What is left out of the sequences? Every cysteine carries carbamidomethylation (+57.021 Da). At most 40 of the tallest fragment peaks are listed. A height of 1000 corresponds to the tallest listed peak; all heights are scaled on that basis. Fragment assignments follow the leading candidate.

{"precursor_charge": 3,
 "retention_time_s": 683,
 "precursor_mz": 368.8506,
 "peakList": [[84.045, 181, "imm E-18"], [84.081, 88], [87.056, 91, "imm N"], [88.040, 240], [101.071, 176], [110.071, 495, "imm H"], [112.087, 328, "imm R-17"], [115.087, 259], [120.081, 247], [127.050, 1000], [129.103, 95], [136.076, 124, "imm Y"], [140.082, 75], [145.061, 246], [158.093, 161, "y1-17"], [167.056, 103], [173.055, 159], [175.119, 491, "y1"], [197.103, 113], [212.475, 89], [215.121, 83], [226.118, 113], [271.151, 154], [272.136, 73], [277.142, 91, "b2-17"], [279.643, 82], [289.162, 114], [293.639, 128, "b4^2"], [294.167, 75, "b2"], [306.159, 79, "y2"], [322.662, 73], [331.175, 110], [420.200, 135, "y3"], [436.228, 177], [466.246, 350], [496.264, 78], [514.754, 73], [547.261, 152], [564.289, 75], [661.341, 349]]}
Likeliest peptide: HRYEVNMR
Estimated probability: 0.99
Lower-ranked matches: none close
Modifications: none
Chemical formula: C46H73N17O13S
Monoisotopic mass: 1103.5294 Da
Bond coverage: 5 of 7
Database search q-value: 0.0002
Neutral mass: 1103.530 Da
Residues the ladder does not order: H1-R2, Y3-E4

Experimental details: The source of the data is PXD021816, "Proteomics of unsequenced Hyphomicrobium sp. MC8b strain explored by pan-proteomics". Derived from Hyphomicrobium sp. MC8b. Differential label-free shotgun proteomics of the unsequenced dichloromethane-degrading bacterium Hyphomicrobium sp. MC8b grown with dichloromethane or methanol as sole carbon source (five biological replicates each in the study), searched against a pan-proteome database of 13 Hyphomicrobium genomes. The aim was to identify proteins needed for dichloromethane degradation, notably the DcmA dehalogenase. Recorded for this sample: strain: MC8b; material: cells; medium: mineral minimal medium; time: exponential phase; genome: PRJEB40967. The proteins were cleaved with trypsin. Spectra were acquired on Q Exactive HF.